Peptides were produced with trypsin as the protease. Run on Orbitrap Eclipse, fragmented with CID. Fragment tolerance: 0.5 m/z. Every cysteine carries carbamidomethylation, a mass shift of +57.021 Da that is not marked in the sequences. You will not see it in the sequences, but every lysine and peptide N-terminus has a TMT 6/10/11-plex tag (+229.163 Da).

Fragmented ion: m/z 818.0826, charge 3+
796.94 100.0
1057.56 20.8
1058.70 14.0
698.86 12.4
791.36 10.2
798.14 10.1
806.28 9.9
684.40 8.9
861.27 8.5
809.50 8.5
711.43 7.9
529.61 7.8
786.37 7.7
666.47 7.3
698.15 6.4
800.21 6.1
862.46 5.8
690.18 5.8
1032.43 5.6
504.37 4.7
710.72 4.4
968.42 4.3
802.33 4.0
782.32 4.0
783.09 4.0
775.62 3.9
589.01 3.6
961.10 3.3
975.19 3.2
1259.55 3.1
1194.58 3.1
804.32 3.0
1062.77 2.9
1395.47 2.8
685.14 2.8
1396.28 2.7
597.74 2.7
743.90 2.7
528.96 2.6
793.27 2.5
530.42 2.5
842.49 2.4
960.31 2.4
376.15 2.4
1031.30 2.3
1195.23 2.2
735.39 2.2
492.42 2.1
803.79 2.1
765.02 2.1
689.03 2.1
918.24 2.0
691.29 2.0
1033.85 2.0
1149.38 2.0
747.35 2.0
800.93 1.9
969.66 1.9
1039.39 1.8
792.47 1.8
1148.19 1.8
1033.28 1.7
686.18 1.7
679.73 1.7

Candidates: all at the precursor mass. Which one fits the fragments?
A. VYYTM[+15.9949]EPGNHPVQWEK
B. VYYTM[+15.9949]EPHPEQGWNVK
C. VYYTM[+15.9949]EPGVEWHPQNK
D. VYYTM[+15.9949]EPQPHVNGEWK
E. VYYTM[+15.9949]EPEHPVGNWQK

E, i.e. VYYTM[+15.9949]EPEHPVGNWQK.

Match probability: 99%
Peak identities: 376.15 y1, 492.42 b2, 504.37 y2, 597.74 y8(2+), 775.62 y11(2+), 786.37 y4-H2O, 804.32 y4, 861.27 y5, 862.46 y5 isotope, 975.19 b14(2+), 1032.43 b6, 1033.28 b6 isotope, 1057.56 y7, 1058.70 y7 isotope, 1194.58 y8, 1395.47 b9, 1396.28 b9 isotope